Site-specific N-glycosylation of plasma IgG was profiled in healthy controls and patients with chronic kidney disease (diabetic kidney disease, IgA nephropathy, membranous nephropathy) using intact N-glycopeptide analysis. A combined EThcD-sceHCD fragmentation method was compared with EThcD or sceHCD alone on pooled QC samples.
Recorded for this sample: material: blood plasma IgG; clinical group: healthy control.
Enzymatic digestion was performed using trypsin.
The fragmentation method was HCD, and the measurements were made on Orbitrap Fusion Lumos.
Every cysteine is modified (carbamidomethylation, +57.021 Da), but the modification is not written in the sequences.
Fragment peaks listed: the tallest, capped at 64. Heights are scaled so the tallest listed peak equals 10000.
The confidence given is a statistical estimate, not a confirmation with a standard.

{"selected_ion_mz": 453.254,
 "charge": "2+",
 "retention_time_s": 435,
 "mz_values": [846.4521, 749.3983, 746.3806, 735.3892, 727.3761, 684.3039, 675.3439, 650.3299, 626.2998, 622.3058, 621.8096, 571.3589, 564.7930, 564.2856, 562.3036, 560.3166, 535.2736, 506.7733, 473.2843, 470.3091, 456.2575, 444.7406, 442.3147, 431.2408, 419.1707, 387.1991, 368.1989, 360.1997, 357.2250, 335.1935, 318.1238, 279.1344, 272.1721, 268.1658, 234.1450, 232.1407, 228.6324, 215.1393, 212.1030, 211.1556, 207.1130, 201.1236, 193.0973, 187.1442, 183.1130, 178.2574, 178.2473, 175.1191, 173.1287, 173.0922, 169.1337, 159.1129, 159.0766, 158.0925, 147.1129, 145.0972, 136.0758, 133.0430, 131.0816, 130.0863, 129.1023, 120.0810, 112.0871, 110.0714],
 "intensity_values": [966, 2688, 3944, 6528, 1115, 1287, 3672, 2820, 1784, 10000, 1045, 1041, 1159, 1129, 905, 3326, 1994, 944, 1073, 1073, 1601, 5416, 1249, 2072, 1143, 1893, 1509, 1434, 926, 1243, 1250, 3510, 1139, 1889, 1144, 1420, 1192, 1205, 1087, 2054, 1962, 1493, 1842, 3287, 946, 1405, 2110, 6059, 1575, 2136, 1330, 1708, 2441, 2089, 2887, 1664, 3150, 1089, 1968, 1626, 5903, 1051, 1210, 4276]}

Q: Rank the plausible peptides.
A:
1) RVTITCR: confident, 99%

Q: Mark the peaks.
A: 112.0871 = R-NH3 immonium, 133.0430 = C(cam) immonium, 158.0925 = y1-NH3, 175.1191 = y1, 318.1238 = y2-NH3, 357.2250 = b3, 419.1707 = y3-NH3, 442.3147 = a4, 444.7406 = precursor-NH3++, 470.3091 = b4, 571.3589 = b5, 650.3299 = y5, 749.3983 = y6